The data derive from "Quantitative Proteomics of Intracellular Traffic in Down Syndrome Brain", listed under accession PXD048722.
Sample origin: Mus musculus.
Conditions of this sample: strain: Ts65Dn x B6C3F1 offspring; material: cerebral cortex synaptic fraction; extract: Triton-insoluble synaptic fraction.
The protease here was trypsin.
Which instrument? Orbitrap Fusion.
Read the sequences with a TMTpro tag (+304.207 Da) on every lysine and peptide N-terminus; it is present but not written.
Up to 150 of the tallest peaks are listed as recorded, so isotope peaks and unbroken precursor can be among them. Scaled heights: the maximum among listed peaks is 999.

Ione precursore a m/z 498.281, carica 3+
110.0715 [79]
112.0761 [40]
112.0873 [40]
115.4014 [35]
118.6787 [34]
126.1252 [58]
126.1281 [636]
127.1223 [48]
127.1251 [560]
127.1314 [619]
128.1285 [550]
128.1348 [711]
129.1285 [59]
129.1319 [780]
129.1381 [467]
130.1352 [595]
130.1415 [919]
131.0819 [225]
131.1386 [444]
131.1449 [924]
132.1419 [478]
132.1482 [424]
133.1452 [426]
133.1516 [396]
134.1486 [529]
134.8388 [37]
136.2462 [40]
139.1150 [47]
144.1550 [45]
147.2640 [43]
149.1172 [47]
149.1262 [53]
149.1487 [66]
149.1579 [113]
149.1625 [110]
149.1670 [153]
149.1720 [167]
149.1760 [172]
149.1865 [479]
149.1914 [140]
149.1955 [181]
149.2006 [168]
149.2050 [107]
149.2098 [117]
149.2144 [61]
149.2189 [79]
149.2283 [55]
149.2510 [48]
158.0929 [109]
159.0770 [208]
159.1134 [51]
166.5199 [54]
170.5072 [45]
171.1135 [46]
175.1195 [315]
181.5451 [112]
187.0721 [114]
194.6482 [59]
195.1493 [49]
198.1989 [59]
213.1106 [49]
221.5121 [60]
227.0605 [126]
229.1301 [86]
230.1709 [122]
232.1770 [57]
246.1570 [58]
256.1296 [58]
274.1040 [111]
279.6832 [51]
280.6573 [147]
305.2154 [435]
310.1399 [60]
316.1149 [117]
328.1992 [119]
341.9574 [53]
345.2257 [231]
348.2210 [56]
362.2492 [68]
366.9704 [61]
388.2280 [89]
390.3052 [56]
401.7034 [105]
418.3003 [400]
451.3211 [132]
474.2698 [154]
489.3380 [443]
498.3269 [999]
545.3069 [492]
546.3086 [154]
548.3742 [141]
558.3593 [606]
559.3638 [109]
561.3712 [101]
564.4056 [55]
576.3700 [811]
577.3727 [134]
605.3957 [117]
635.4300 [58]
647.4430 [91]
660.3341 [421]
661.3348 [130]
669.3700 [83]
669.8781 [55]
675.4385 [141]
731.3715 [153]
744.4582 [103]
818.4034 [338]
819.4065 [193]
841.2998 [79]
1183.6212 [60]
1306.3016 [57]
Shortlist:
1. LASVSADAEVAR [99%]
Modified residues: only the fixed ones; Theoretical neutral mass: 1491.8218 Da; Matched intensity: 73%; Backbone bonds with an ion: 11 of 11; Protein match: Microtubule-associated protein 2 (Map2, P20357); Protein positions: 821-832
Matched peaks: 112.0873: imm R-NH3, 126.1252: reporter, 126.1281: reporter, 127.1223: reporter, 127.1251: reporter, 127.1314: reporter, 128.1285: reporter, 128.1348: reporter, 129.1285: reporter, 129.1319: reporter, 129.1381: reporter, 130.1352: reporter, 130.1415: reporter, 131.0819: internal AS-CO, 131.1386: reporter, 131.1449: reporter, 132.1419: reporter, 132.1482: reporter, 133.1452: reporter, 133.1516: reporter, 134.1486: reporter, 158.0929: y1-NH3, 159.0770: internal AS, 171.1135: internal VA, 175.1195: y1, 187.0721: internal AD, 229.1301: y2-NH3, 246.1570: y2, 274.1040: internal SAD, 305.2154: tag ion, 316.1149: internal DAE, 328.1992: y3-NH3, 345.2257: y3, 390.3052: a1, 418.3003: b1, 474.2698: y4, 489.3380: b2, 545.3069: y5, 546.3086: y5 13C, 548.3742: a3, 558.3593: b3-H2O, 559.3638: b3-H2O 13C, 576.3700: b3, 577.3727: b3 13C, 647.4430: a4, 660.3341: y6, 661.3348: y6 13C, 675.4385: b4, 731.3715: y7, 744.4582: b5-H2O, 818.4034: y8, 819.4065: y8 13C